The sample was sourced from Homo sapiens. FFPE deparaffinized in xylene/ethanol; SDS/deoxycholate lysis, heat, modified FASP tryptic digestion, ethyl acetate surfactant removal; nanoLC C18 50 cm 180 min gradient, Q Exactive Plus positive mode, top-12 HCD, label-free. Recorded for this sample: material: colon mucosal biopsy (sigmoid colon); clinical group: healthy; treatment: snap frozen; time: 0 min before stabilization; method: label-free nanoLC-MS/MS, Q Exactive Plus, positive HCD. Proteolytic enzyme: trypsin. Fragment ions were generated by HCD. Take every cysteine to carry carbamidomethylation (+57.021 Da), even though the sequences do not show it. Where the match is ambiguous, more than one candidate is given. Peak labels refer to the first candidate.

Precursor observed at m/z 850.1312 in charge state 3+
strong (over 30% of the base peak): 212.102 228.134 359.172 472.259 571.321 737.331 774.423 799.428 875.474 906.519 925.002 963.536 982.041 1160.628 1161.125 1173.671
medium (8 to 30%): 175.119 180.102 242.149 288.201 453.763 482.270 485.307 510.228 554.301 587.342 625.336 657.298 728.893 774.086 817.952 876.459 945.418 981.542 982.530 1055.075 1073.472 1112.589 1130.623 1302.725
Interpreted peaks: 175.119 = y1 +R, 288.201 = y2 +L, 554.301 = y4 +HE, 625.336 = y5 +A, 906.519 = y8 +PAL, 453.763 = y8++, 963.536 = y9 +G, 482.270 = y9++, 1173.671 = y11 +PL, 587.342 = y11++, 1302.725 = y12 +E, 817.952 = y15++ +FGK, 875.474 = y16++ +D, 925.002 = y17++ +V, 981.542 = y18++ +L, 1055.075 = y19++ +F, 1160.628 = y21++ +PN, 774.086 = y21+++, 228.134 = b2 +LN, 212.102 = internal NP, 359.172 = internal PNF, 571.321 = internal PNFLV, 774.423 = y21+++ M+1, 982.041 = y18++ M+1, 1161.125 = y21++ M+1
Hits: {"LNPNFLVDFGKEPLGPALAHELR selected as M+1": 0.80, "LNPN(+0.98)FLVDFGKEPLGPALAHELR": 0.10}
Neutral mass: 2547.372 Da (M+1 peak)